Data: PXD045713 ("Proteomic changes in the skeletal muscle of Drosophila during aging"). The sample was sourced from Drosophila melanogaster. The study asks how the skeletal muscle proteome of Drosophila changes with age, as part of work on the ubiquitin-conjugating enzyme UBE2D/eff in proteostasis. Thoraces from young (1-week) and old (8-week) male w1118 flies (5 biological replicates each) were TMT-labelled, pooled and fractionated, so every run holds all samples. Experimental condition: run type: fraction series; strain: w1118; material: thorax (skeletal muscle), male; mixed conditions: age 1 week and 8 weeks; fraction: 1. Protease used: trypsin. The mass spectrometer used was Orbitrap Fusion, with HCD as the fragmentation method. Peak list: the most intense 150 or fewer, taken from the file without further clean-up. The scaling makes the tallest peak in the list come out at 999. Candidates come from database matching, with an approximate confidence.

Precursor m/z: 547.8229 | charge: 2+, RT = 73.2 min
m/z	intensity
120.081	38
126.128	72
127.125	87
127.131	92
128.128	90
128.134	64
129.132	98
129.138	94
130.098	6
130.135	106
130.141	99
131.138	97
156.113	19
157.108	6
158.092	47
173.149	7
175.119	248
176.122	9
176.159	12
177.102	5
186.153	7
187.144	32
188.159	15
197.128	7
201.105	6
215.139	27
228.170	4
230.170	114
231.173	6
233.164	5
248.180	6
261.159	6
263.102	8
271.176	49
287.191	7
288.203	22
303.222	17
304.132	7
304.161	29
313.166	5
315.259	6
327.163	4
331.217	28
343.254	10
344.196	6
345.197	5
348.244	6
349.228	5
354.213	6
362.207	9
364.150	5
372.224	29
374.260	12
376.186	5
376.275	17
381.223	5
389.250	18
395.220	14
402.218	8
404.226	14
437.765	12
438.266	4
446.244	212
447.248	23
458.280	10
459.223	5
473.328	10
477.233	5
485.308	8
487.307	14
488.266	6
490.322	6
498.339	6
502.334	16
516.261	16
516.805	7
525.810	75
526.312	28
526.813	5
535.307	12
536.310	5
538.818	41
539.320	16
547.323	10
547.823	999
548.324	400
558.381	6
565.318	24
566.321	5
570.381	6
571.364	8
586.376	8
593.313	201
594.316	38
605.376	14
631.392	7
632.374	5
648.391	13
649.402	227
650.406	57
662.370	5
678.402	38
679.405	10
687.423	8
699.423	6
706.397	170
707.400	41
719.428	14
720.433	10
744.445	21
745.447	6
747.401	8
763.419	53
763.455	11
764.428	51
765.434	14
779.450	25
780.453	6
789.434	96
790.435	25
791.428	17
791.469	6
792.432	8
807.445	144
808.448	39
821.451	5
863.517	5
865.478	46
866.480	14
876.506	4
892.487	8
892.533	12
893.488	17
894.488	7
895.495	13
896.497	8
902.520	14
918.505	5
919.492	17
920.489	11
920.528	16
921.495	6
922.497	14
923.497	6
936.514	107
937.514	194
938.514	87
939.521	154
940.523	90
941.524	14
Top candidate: (tmt)-TDFLTLR (0.99)
Modified residues: a TMT 6/10/11-plex tag on the N-terminus
Share of listed intensity explained: 74%
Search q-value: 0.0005
Protein: Tudor and KH domain-containing protein homolog (papi, Q9VQ91)
Neutral mass: 1093.631 Da
Order not fixed by the main ion series: none
Labelled peaks:
m/z 120.081: imm F
m/z 126.128: reporter ion
m/z 127.125: reporter ion
m/z 127.131: reporter ion
m/z 128.128: reporter ion
m/z 128.134: reporter ion
m/z 129.132: reporter ion
m/z 129.138: reporter ion
m/z 130.135: reporter ion
m/z 130.141: reporter ion
m/z 131.138: reporter ion
m/z 157.108: y1-H2O
m/z 158.092: y1-NH3
m/z 175.119: y1
m/z 176.122: y1 isotope
m/z 187.144: int(LT-CO)
m/z 197.128: int(LT-H2O)
m/z 215.139: int(LT)
m/z 230.170: tag ion
m/z 231.173: tag ion isotope
m/z 233.164: int(FL-CO)
m/z 261.159: int(FL)
m/z 263.102: int(DF)
m/z 271.176: y2-NH3
m/z 288.203: y2
m/z 303.222: a1
m/z 331.217: b1
m/z 344.196: int(FLT-H2O)
m/z 362.207: int(FLT)
m/z 372.224: y3-NH3
m/z 376.186: int(DFL)
m/z 389.250: y3
m/z 446.244: b2
m/z 447.248: b2 isotope
m/z 477.233: int(DFLT)
m/z 485.308: y4-NH3
m/z 502.334: y4
m/z 538.818: parent-H2O++
m/z 539.320: parent-H2O++ isotope
m/z 547.823: parent++
m/z 548.324: parent++ isotope
m/z 565.318: a3
m/z 566.321: a3 isotope
m/z 593.313: b3
m/z 594.316: b3 isotope
m/z 631.392: y5-H2O
m/z 632.374: y5-NH3
m/z 649.402: y5
m/z 650.406: y5 isotope
m/z 678.402: a4
m/z 679.405: a4 isotope
m/z 706.397: b4
m/z 707.400: b4 isotope
m/z 747.401: y6-NH3
m/z 779.450: a5
m/z 780.453: a5 isotope
m/z 789.434: b5-H2O
m/z 790.435: b5-H2O isotope
m/z 807.445: b5
m/z 808.448: b5 isotope
m/z 892.533: a6
m/z 902.520: b6-H2O
m/z 920.528: b6